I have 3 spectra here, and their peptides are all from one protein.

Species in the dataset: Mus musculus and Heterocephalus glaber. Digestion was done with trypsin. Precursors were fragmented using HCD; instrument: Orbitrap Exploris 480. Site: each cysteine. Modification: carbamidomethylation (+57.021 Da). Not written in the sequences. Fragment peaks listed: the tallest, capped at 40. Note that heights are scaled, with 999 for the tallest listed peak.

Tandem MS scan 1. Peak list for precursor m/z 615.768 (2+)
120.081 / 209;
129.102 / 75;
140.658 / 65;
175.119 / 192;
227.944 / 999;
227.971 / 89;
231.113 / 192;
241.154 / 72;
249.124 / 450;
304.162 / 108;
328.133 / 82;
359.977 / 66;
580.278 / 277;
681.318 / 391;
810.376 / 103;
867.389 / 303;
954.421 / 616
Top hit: EFSGETFEER - 99%
Assignments: y1 at 175.12, y2 at 304.16, y4 at 580.28, y5 at 681.32, y6 at 810.38, y7 at 867.39, y8 at 954.42, a2 at 249.12, F immonium at 120.08

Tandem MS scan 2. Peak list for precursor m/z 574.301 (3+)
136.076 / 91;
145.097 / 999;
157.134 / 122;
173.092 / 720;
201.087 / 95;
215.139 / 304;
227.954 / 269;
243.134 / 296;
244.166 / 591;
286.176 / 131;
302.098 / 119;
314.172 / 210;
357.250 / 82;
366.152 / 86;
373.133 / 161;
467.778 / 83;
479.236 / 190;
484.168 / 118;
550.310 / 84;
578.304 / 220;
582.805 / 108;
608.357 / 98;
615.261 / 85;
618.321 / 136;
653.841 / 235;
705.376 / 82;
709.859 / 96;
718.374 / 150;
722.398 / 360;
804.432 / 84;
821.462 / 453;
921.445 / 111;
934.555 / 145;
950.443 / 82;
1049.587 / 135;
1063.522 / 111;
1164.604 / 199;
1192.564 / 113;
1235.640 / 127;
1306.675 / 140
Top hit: TALEAADDIVNNHLPK - 99%
Assignments: y2 at 244.17, y3 at 357.25, y5 at 608.36, y6 at 722.40, y7 at 821.46, y8 at 934.56, y8^2 at 467.78, y9 at 1049.59, y10 at 1164.60, y10^2 at 582.81, y11 at 1235.64, y11^2 at 618.32, y12 at 1306.68, y12^2 at 653.84, b2 at 173.09, b3 at 286.18, y6-NH3 at 705.38, y7-NH3 at 804.43, y13-NH3^2 at 709.86, a2 at 145.10, internal EA at 201.09, internal LE-CO at 215.14, internal LE at 243.13, internal ADD at 302.10, internal ALE at 314.17, internal NNH at 366.15, internal NNHL at 479.24

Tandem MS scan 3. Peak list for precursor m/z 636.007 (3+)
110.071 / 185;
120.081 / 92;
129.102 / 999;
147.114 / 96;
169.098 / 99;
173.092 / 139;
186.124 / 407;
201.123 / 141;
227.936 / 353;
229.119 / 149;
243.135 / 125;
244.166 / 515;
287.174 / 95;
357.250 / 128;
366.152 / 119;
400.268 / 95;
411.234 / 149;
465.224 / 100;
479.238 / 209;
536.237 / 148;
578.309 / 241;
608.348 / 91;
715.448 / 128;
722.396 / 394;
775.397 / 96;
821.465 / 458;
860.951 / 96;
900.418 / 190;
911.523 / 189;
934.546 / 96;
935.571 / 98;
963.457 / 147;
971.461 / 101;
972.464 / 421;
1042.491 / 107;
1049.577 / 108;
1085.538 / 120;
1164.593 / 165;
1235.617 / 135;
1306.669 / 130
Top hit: GKTALEAADDIVNNHLPK - 99%
Assignments: y1 at 147.11, y2 at 244.17, y3 at 357.25, y5 at 608.35, y6 at 722.40, y7 at 821.47, y7^2 at 411.23, y8 at 934.55, y9 at 1049.58, y10 at 1164.59, y11 at 1235.62, y12 at 1306.67, y16^2 at 860.95, b2 at 186.12, b3 at 287.17, b10 at 972.46, b11 at 1085.54, b15^2 at 775.40, y1-H2O at 129.10, b2-NH3 at 169.10, internal TA at 173.09, internal DI-CO at 201.12, internal DI at 229.12, internal LE at 243.14, internal NNH at 366.15, internal VNNH at 465.22, internal NNHL at 479.24, H immonium at 110.07

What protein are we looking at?
Probable imidazolonepropionase (Amdhd1, G5C0T0, Heterocephalus glaber).

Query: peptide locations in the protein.
EFSGETFEER (62-71), GKTALEAADDIVNNHLPK (197-214), TALEAADDIVNNHLPK (199-214).

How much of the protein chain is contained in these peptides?
Covered residues: 28/426 (7%).